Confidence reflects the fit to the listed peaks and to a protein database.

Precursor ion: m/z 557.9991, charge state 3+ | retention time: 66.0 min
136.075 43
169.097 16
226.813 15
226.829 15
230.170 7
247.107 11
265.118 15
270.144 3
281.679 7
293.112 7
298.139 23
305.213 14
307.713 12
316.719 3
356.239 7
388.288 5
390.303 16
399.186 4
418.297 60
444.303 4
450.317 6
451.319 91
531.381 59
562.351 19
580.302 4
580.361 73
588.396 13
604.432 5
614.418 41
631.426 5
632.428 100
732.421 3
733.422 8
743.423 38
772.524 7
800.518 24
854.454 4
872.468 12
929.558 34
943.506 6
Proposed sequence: [+304.2071]-IITPAEYEK[+304.2071] [99%]
Modified residues: a TMTpro tag on the N-terminus and a TMTpro tag on K9 | Monoisotopic mass: 1670.9740 Da | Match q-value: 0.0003 | Protein: 3-dehydroquinate synthase C-terminal domain-containing protein (Bd3496, Q6MHP4) | Protein positions: 82-90 | Species: Bdellovibrio bacteriovorus | Measured neutral mass: 1670.975 Da
Ions assigned: 136.075 imm. Y, 169.097 internal PA, 265.118 internal EY-CO, 270.144 internal TPA, 281.679 y2-H2O++, 293.112 internal EY, 298.139 internal PAE, 305.213 intact tag, 390.303 a1, 399.186 internal TPAE, 418.297 b1, 451.319 y1, 531.381 b2, 562.351 y2-H2O, 580.361 y2, 604.432 a3, 614.418 b3-H2O, 632.428 b3, 743.423 y3, 772.524 a5, 800.518 b5, 854.454 y4-H2O, 872.468 y4, 929.558 b6, 943.506 y5

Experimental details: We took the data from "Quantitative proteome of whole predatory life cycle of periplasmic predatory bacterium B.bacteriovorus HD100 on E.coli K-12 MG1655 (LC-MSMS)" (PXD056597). Organism: Bdellovibrio bacteriovorus HD100. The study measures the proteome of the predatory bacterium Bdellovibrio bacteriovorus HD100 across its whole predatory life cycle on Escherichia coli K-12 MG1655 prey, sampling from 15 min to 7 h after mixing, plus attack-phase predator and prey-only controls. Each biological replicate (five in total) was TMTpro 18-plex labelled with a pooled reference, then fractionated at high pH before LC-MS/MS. Sample conditions: strain: HD100 and K-12 MG1655; material: cell pellet; genotype: wild type; medium: Ca/HEPES buffer. enzyme=trypsin. MS instrument: Orbitrap Fusion Lumos.